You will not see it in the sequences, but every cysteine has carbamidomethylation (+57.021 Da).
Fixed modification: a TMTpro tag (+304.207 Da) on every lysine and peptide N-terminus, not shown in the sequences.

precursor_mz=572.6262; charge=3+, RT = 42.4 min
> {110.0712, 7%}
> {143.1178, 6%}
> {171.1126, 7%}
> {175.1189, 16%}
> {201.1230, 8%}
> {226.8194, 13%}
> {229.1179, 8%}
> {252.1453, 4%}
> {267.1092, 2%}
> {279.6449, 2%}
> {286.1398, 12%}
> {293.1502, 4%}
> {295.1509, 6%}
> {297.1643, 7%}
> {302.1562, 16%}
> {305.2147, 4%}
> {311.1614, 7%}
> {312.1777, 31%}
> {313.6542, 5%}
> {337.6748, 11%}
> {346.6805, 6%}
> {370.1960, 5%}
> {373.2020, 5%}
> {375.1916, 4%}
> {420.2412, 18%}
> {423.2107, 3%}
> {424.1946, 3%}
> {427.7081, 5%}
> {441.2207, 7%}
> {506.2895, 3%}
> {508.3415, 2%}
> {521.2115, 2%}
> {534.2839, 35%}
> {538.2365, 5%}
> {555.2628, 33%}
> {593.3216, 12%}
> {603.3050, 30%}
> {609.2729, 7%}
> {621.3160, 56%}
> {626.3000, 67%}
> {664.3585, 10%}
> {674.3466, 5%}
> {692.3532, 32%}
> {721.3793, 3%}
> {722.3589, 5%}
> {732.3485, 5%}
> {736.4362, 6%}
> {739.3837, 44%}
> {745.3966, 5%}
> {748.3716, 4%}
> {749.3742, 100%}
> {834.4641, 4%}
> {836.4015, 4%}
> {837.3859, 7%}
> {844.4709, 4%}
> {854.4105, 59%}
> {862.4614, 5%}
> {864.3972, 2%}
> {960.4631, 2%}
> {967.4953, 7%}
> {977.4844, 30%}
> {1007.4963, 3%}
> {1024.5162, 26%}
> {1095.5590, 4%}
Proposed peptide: DNSAGLDLANEHR (secure, 99%)
Formula: C64[13C]7H115N21[15N]2O26 | Precursor mass error: +0.5 ppm | Backbone bonds with an ion: 12 of 12 | Measured neutral mass: 1714.857 Da
Matched peaks: 110.0712 Imm-H, 143.1178 int GL-28, 171.1126 int GL, 175.1189 y1, 201.1230 int LD-28, 229.1179 int LD, 267.1092 int EH, 286.1398 int GLD, 295.1509 y2-17, 305.2147 whole tag, 312.1777 y2, 313.6542 y5^2+, 370.1960 y6^2+, 420.2412 b1, 423.2107 y3-18, 424.1946 y3-17, 427.7081 y7^2+, 441.2207 y3, 506.2895 a2, 534.2839 b2, 538.2365 y4-17, 555.2628 y4, 593.3216 a3, 603.3050 b3-18, 609.2729 y5-17, 621.3160 b3, 626.3000 y5, 664.3585 a4, 674.3466 b4-18, 692.3532 b4, 721.3793 y6-18, 722.3589 y6-17, 732.3485 b5-17, 739.3837 y6, 749.3742 b5, 834.4641 a6, 836.4015 y7-18, 837.3859 y7-17, 854.4105 y7, 862.4614 b6, 960.4631 b7-17, 967.4953 y8, 977.4844 b7, 1007.4963 y9-17, 1024.5162 y9, 1095.5590 y10

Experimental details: Protease used: trypsin. Instrument | Orbitrap Fusion Lumos.